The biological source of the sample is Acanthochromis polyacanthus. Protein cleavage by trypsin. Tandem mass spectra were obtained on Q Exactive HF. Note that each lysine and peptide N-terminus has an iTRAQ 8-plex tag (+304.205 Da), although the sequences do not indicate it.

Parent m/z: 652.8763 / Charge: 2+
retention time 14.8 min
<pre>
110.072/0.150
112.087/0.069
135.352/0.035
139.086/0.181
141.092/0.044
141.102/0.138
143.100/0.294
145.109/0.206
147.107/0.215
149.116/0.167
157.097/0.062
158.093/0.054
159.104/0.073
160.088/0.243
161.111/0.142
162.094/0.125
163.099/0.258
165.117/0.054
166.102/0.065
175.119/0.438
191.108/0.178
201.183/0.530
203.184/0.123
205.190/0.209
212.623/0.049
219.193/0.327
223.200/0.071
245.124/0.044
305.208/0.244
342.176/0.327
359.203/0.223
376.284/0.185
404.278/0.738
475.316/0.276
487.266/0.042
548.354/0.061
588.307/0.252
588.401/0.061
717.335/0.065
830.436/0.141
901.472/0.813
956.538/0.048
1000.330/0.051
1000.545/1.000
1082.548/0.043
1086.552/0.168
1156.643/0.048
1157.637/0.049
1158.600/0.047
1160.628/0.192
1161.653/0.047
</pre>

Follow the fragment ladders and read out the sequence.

The precursor appears at m/z 652.8763 with charge 2+; its neutral mass is 1303.738 Da.

y series (read from the C-terminus; start 19.018, water plus a proton):
y1 175.119: +156.101 = R
y3 359.203: +184.084 = a gap that could be P + S
y4 487.266: +128.063 = Q
y5 588.307: +101.041 = T
y7 830.436: +242.129 = a gap that could be E + L/I
y8 901.472: +71.036 = A
From the final y ion to the whole peptide (MH+): 403.27 = V with the terminal +304.21

b ions, from the N-terminus, starting at a proton (1.007):
b1 404.278: +403.271 = V with the terminal +304.21
b2 475.316: +71.038 = A
b3 588.401: +113.085 = L/I

b 588.401 plus y 588.307 differs from the neutral mass plus two protons by 129.04 = E

Combined: VALETQ<184.084>R. These steps give only the mass of each gap. Any L could be I.

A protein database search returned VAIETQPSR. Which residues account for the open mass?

PS accounts for the 184.084 gap (calc. 184.085).
The whole peptide comes to 1303.740 Da, against 1303.738 measured.

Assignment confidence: 99%
Peak labels: imm. R-NH3 112.087 | y1-NH3 158.093 | y1 175.119 | y2-NH3 245.124 | y3-NH3 342.176 | y3 359.203 | a1 376.284 | b1 404.278 | b2 475.316 | y4 487.266 | y5 588.307 | b3 588.401 | y7 830.436 | y8 901.472